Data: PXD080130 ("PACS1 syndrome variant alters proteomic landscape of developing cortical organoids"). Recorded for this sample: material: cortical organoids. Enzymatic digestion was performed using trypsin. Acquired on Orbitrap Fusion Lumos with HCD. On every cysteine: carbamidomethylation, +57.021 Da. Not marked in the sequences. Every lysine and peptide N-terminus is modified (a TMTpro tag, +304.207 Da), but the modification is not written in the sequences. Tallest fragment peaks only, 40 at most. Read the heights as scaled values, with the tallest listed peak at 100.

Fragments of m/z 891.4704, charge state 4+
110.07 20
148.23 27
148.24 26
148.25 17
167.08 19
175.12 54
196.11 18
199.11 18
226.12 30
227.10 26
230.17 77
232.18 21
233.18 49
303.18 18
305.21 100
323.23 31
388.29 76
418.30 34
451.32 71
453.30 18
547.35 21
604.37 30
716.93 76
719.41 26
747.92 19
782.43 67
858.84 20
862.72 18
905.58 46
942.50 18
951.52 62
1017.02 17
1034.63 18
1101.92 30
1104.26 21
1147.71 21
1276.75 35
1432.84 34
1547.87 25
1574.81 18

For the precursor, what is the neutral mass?
Take the m/z, subtract 1.00728, multiply what remains by 4, and you get 3561.852 Da.

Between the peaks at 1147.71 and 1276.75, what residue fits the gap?
The gap amounts to 129.04; the matching residue is glutamate (E) at residue mass 129.04.

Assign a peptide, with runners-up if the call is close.
IKNENTEGS[Phospho]PQEDGVELEGLKQR, very strong, 99%

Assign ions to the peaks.
y1 175.12; y2 303.18; y5 905.58; y5++ 453.30; y6 1034.63; y7 1147.71; y8 1276.75; y10 1432.84; y10++ 716.93; y11 1547.87; y14++ 951.52; b1 418.30; b4++ 547.35; b5++ 604.37; b7++ 719.41; b8++ 747.92; y14-H2O++ 942.50; b9-H3PO4++ 782.43; b13-H3PO4++ 1017.02; internal PQ 226.12; intact tag 305.21

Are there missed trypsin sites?
Missed cleavage count: 2; located after K2 and K21.

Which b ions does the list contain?
b1, b4, b5, b7 and b8.

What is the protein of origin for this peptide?
DNA topoisomerase 2-alpha (TOP2A, P11388), residues 1239 to 1261.

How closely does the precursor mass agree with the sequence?
The theoretical value, m/z 891.4697, yields a relative error of +0.8 ppm.